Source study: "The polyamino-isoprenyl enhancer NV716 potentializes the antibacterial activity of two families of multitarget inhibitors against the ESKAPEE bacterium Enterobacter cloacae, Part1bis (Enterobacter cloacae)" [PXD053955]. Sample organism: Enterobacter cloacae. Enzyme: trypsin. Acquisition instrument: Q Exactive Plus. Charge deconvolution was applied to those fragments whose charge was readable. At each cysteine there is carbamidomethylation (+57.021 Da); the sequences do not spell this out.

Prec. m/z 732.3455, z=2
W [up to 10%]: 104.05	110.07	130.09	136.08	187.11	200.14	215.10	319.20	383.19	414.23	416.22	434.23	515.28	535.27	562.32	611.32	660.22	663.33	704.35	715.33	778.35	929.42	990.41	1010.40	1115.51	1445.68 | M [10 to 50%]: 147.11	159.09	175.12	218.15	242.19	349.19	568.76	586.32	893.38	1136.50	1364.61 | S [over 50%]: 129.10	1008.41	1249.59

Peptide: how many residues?
12 amino acid residues.

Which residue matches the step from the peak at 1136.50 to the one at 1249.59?
The gap comes to 113.09. The residue that fits is leucine or isoleucine (L/I), residue mass 113.08.

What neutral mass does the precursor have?
Take the m/z, subtract 1.00728, multiply what remains by 2, and you get 1462.676 Da.

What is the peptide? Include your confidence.
VDLKDDDQWMAK
Estimated probability: 0.99
Competing matches: none close

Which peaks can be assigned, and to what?
imm M at 104.05; y1-18 at 129.10; y1-17 at 130.09; y1 at 147.11; imm W at 159.09; a2 at 187.11; y2-18 at 200.14; b2 at 215.10; y2 at 218.15; LK internal at 242.19; y3 at 349.19; y4 at 535.27; y9^2 at 568.76; y5 at 663.33; y6 at 778.35; y7 at 893.38; b8 at 929.42; y8-18 at 990.41; y8 at 1008.41; b9 at 1115.51; y9 at 1136.50; y10 at 1249.59; y11 at 1364.61

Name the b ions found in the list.
b2, b8 and b9.

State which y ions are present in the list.
y1, y2, y3, y4, y5, y6, y7, y8, y9, y10 and y11.

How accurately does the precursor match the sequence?
Theory gives m/z 732.3454; the error is then +0.1 ppm.

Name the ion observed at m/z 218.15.
m/z 218.15, ion y2, the last 2 residues (AK), charge 1+.